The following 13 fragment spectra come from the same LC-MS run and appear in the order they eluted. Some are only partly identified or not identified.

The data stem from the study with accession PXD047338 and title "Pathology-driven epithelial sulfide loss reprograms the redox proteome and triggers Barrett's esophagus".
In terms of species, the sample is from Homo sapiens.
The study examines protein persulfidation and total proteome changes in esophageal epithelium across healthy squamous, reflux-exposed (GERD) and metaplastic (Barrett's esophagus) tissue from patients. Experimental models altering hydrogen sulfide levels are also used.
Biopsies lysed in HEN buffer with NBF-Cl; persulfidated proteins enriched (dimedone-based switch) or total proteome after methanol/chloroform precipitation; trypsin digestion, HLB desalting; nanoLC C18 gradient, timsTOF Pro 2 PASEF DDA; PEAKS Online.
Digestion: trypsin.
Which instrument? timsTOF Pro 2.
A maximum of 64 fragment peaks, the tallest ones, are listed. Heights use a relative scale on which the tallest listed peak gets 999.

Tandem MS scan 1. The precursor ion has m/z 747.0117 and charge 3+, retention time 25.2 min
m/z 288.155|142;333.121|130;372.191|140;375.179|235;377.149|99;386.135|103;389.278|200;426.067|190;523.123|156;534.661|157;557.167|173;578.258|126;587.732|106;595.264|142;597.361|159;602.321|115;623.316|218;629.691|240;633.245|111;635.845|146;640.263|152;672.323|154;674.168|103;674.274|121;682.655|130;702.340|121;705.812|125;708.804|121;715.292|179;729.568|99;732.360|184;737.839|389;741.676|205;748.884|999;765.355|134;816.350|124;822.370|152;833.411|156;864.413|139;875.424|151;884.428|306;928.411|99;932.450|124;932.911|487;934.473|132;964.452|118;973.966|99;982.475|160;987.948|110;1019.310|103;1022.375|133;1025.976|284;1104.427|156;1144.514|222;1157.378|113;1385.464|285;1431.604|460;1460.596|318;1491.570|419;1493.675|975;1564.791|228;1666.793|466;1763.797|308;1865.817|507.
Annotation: TSV internal at 288.155, y15-H3PO4++ at 732.360, y14++ at 737.839, b8+ at 765.355, y17-H3PO4++ at 833.411, y8+ at 928.411, y18++ at 932.911, y19++ at 982.475, y20++ at 1025.976, y16-H3PO4+ at 1564.791, b18-H2O+ at 1666.793, y17+ at 1763.797
Interpretation: STSVTTTSSASVTTTSNAS[+79.9663]GRR - very low, 25%; or STSVTTTSSASVTTTS[+79.9663]NASGRR - very low, 20%; or STSVTTTSSAS[+79.9663]VTTTSNASGRR - very low, 10%; or STSVTTTSSASVTTT[+79.9663]SNASGRR - very low, 10%

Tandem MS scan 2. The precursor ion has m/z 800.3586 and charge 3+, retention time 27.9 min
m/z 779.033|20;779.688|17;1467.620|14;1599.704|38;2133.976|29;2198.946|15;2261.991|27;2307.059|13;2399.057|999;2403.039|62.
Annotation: y20+ at 2133.976, y21+ at 2261.991, precursor+ at 2399.057
Interpretation: HQGVM[+31.9898]VGM[+15.9949]GQKDSYVGDEAQSK - very low, 30%

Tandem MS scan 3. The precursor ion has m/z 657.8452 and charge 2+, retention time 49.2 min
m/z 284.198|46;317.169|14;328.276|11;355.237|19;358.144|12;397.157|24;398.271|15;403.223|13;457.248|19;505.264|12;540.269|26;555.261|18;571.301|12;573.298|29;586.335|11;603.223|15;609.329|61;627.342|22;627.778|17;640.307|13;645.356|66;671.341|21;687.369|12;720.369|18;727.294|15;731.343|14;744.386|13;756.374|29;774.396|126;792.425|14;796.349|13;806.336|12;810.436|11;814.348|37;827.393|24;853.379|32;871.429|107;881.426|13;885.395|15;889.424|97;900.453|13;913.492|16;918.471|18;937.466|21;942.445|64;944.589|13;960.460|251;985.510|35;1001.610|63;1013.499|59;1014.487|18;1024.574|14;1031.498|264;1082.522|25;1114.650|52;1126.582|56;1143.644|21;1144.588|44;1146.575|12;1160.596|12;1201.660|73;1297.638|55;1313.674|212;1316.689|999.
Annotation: b3+ at 284.198, b4+ at 355.237, y7-H2O+ at 627.342, y7+ at 645.356, y8+ at 774.396, y9+ at 889.424, y10-H2O+ at 942.445, y10+ at 960.460, y11-H2O+ at 1013.499, y11+ at 1031.498, y12-H2O+ at 1126.582, y12+ at 1144.588
Interpretation: GILAADEST[-18.0106]GSIAK - very low, 15%; or GILAADESTGS[-18.0106]IAK - very low, 10%; or GILAADES[-18.0106]TGSIAK - very low, 10%

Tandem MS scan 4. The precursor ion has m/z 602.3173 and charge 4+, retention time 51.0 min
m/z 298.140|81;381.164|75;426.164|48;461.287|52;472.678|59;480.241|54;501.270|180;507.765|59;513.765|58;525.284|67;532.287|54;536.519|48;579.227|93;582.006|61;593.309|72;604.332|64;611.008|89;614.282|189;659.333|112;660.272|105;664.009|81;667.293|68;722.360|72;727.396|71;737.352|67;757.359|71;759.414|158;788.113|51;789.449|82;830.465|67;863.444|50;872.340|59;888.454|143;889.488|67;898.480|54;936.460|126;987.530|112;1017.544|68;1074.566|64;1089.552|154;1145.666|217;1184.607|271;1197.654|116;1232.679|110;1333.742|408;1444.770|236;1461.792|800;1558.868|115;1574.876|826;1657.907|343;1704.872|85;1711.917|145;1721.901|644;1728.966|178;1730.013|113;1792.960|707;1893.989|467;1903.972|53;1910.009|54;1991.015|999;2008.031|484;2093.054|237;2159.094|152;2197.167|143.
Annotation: b3-H2O+ at 298.140, b6+ at 614.282, b7-H2O+ at 667.293, b14-NH3++ at 737.352, y15-NH3++ at 888.454, y8+ at 1017.544, y19++ at 1089.552, y9+ at 1145.666, y10+ at 1232.679, y11+ at 1333.742, y12-NH3+ at 1444.770, y12+ at 1461.792, y13+ at 1574.876, y14-CH4SO+ at 1657.907, y14-NH3+ at 1704.872, y14+ at 1721.901, y15+ at 1792.960, y16+ at 1893.989, y17-NH3+ at 1991.015, y17+ at 2008.031
Interpretation: EVST[-18.0106]NTAM[+15.9949]IQTSKTEITELRR - low, 40%; or EVSTNT[-18.0106]AM[+15.9949]IQTSKTEITELRR - very low, 25%; or EVS[-18.0106]TNTAM[+15.9949]IQTSKTEITELRR - very low, 20%
Source protein: Keratin, type I cytoskeletal 13 (KRT13, P13646); Location: 306-326

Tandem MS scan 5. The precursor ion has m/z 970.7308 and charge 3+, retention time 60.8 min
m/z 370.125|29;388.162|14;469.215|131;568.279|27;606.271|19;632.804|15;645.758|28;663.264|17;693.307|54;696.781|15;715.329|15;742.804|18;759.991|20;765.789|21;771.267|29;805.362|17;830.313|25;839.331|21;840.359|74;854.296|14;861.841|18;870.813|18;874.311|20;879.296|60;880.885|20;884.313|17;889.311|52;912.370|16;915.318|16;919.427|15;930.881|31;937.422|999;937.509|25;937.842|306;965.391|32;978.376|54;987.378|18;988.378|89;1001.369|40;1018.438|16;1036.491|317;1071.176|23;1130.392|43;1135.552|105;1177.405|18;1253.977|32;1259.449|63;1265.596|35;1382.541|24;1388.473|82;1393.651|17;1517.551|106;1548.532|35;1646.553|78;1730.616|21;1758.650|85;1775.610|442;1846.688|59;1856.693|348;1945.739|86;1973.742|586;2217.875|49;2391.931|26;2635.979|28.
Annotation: y8++ at 469.215, y10++ at 568.279, y5+ at 606.271, y11++ at 632.804, b12-H3PO4++ at 645.758, PFSSDE internal at 663.264, y6+ at 693.307, b7+ at 771.267, b15-H3PO4++ at 839.331, y7+ at 840.359, b8-H2O+ at 854.296, b15-H2O++ at 879.296, y8-H2O+ at 919.427, y8+ at 937.422, b16++ at 937.842, b17-H2O++ at 978.376, b17++ at 987.378, b9+ at 1001.369, y9+ at 1036.491, b10+ at 1130.392, y10+ at 1135.552, b22++ at 1253.977, b11+ at 1259.449, b24++ at 1382.541, b12+ at 1388.473, y12+ at 1393.651, b13+ at 1517.551, b14+ at 1646.553, b15+ at 1775.610, b16-H2O+ at 1856.693, a17+ at 1945.739, b17+ at 1973.742, b19+ at 2217.875, b21+ at 2391.931, b23+ at 2635.979
Interpretation: RSSTS[+79.9663]GDTEEEEEEEVVPFSSDEQK - very low, 30%; or RSS[+79.9663]TSGDTEEEEEEEVVPFSSDEQK - very low, 30%; or RS[+79.9663]STSGDTEEEEEEEVVPFSSDEQK - very low, 25%; or RSST[+79.9663]SGDTEEEEEEEVVPFSSDEQK - very low, 15%
Source protein: Zinc finger protein 185 (ZNF185, O15231); Location: 151-175

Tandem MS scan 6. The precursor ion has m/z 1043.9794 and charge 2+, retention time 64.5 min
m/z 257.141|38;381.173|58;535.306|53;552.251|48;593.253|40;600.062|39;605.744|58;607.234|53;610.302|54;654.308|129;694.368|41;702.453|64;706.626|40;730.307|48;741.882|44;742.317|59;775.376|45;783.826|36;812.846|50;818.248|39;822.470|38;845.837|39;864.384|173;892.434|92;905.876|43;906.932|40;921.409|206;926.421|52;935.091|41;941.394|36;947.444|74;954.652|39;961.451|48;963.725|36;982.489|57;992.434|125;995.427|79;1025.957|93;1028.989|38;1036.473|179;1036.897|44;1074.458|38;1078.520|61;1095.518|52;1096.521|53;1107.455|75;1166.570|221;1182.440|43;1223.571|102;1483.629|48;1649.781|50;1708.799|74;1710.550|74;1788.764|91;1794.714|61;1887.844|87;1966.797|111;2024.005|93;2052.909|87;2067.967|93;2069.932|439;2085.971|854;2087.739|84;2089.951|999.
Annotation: y3+ at 381.173, y5+ at 552.251, y8+ at 864.384, b9-H2O+ at 892.434, y9+ at 921.409, b20++ at 961.451, y10+ at 992.434, b11-NH3+ at 1078.520, b11+ at 1095.518, b11+ M+1 at 1096.521, b12+ at 1166.570, b13+ at 1223.571, b17+ at 1649.781
Interpretation: HTGPGILSM[+15.9949]ANAGPNTNGSQF - low, 55%; or HTGP[+15.9949]GILSMANAGPNTNGSQF - very low, 35%
Source protein: Peptidyl-prolyl cis-trans isomerase A (PPIA, P62937); Location: 92-112

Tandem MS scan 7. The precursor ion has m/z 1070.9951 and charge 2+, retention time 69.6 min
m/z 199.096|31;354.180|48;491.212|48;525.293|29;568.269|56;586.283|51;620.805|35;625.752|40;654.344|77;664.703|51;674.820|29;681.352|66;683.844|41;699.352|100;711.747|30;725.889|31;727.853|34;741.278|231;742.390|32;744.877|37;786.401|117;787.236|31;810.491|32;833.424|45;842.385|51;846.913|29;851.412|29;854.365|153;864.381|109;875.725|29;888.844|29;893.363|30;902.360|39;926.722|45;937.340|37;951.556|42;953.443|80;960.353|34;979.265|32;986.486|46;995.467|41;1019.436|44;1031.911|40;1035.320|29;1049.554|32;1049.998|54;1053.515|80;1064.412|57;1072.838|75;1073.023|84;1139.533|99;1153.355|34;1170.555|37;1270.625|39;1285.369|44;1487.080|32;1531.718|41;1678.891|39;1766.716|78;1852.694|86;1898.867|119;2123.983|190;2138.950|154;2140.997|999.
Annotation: y4+ at 491.212, b5-H2O+ at 568.269, b5+ at 586.283, y11++ at 620.805, b6-H2O+ at 681.352, y6+ at 741.278, b7+ at 786.401, y15++ at 842.385, y7+ at 854.365, y8+ at 953.443, y10+ at 1139.533, b11-H2O+ at 1170.555, b12-NH3+ at 1270.625, y17+ at 1898.867, precursor+ at 2140.997
Interpretation: ELQSQISDTSVVLSM[+31.9898]DNSR - high, 90%
Modifications: dioxidation on M15; Calculated mass: 2139.9954 Da; Mass error: -9.2 ppm; Cleavages seen: 10 of 18

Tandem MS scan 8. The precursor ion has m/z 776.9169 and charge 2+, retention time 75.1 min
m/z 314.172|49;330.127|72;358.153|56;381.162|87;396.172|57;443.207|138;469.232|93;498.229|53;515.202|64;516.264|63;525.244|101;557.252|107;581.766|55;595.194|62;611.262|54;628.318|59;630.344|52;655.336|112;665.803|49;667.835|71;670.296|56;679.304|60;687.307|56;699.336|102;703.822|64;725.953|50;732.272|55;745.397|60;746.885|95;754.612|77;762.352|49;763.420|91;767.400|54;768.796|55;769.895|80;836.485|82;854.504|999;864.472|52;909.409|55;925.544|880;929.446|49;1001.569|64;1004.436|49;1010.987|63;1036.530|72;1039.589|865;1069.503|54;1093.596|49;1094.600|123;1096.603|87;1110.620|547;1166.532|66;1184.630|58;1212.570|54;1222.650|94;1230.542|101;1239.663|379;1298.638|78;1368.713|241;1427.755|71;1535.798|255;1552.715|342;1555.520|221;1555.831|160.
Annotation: b3+ at 314.172, EEA internal at 330.127, b4+ at 443.207, b6-NH3+ at 611.262, b7+ at 699.336, y7-H2O+ at 836.485, y7+ at 854.504, y8+ at 925.544, y9+ at 1039.589, y10-NH3+ at 1093.596, y10+ at 1110.620, y11-NH3+ at 1222.650, y11+ at 1239.663, y12+ at 1368.713
Interpretation: ALEEANAD[-18.0106]LEVKIR - very low, 20%; or ALEEANADLE[-18.0106]VKIR - very low, 10%

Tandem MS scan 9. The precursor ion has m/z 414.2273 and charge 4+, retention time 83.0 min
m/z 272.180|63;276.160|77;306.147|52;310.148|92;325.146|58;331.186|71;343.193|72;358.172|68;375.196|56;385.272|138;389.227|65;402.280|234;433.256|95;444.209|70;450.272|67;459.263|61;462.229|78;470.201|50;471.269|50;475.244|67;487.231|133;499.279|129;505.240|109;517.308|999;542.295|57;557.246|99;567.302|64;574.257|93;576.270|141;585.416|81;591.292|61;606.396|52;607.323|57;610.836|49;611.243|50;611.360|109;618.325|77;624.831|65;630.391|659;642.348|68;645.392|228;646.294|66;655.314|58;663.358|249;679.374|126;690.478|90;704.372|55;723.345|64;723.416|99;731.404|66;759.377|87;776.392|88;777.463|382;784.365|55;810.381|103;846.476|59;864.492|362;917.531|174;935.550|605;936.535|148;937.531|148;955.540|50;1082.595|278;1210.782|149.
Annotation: NN[+0.9840]K internal at 358.172, y6++ at 389.227, y3+ at 402.280, b4+ at 444.209, y8-H2O++ at 459.263, NN[+0.9840]KF internal at 505.240, y4+ at 517.308, y5+ at 630.391, y11++ at 663.358, y6+ at 777.463, y7-H2O+ at 846.476, y7+ at 864.492, y9+ at 1082.595
Interpretation: TLNN[+0.9840]KFASFIDKVR - moderate, 75%; or TLN[+0.9840]NKFASFIDKVR - very low, 20%

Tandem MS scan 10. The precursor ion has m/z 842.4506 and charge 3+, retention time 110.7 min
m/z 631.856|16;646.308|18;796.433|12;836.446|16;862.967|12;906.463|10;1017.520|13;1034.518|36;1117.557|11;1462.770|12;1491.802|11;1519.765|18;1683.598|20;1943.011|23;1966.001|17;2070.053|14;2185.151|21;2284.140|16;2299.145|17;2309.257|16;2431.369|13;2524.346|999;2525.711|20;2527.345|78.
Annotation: y5+ at 646.308, precursor-H2O+++ at 836.446, y7+ at 906.463, y8+ at 1034.518, b13+ at 1491.802, y19+ at 2299.145
Interpretation: LLNN[+0.9840]KFASFIDKVQFLEQQNK - low, 40%; or LLN[+0.9840]NKFASFIDKVQFLEQQNK - very low, 35%

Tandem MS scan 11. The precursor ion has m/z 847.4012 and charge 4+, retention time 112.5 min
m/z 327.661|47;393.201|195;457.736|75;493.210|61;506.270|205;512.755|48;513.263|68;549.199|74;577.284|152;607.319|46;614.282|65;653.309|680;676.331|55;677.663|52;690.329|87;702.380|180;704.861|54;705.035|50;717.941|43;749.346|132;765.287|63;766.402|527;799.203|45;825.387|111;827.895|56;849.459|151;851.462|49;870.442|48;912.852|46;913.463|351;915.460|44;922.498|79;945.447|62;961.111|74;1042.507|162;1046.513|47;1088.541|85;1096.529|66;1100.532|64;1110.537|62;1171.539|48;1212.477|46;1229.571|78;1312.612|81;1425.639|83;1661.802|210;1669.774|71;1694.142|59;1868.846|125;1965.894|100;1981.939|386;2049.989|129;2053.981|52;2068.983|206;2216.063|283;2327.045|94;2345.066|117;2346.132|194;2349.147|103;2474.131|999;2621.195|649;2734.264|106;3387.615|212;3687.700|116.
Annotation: y8-H2O++ at 512.755, y9-H2O++ at 577.284, y5+ at 653.309, b18+++ at 690.329, b13++ at 749.346, y6+ at 766.402, b21+++ at 825.387, y7+ at 913.463, y15++ at 945.447, y8+ at 1042.507, y18++ at 1088.541, b9+ at 1096.529, y9+ at 1171.539, b11+ at 1312.612, b16+ at 1868.846, b17+ at 1981.939, b18+ at 2068.983, b19+ at 2216.063, b20-H2O+ at 2327.045, b20+ at 2345.066, b21+ at 2474.131, b22+ at 2621.195, b23+ at 2734.264
Interpretation: VIEHIM[+15.9949]EDLDTNADKQLSFEEFIMLM[+31.9898]AR - very low, 25%; or VIEHIM[+15.9949]EDLDTNADKQLSFEEFIM[+31.9898]LMAR - very low, 15%

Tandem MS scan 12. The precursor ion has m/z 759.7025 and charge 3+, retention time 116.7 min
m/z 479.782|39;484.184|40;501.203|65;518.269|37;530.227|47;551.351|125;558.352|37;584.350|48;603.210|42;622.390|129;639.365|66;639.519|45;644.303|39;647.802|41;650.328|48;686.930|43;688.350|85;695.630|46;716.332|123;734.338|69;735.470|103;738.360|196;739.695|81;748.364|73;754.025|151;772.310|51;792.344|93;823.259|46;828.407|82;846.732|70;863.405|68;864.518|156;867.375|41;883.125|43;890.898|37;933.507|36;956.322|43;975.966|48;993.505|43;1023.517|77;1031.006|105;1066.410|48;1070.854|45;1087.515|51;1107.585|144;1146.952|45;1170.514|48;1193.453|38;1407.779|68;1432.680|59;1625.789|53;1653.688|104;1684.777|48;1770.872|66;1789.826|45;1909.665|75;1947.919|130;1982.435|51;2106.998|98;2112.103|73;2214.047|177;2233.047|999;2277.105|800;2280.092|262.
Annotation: y4+ at 551.351, y5+ at 622.390, y11++ at 639.365, y6+ at 735.470, precursor-CH4SO+++ at 738.360, precursor-NH3+++ at 754.025, y7+ at 864.518, y17++ at 1031.006, y9+ at 1107.585, y16+ at 1947.919
Interpretation: TDLEM[+15.9949]QIEGLNEELAYLKK plus an aluminium ion in place of three protons (+23.958 Da), site not determined - low, 40%

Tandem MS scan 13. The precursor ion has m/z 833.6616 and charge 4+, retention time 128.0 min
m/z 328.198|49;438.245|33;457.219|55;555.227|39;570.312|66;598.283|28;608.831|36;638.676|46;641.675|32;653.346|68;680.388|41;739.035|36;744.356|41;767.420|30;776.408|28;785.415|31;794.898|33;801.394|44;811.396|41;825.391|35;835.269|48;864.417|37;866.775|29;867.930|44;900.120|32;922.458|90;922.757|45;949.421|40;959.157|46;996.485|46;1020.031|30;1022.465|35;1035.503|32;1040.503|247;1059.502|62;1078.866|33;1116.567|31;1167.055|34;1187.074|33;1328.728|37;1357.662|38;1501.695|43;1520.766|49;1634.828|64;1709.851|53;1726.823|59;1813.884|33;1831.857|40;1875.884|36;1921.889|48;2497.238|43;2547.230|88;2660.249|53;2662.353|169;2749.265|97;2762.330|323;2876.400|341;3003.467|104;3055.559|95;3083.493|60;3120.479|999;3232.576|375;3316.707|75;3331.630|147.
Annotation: b5+ at 570.312, b6-H2O+ at 653.346, y6+ at 785.415, y14++ at 864.417, y24+++ at 959.157, y26+++ at 1040.503, y19++ at 1167.055, b12+ at 1328.728, y11+ at 1357.662, y14-H2O+ at 1709.851, b22+ at 2547.230, y23+ at 2762.330, b25-H2O+ at 2876.400, y27+ at 3232.576, precursor+ at 3331.630
Interpretation: VLDELTLSKTDLEM[+15.9949]QIESLNEELAYM[+31.9898]KK - low, 40%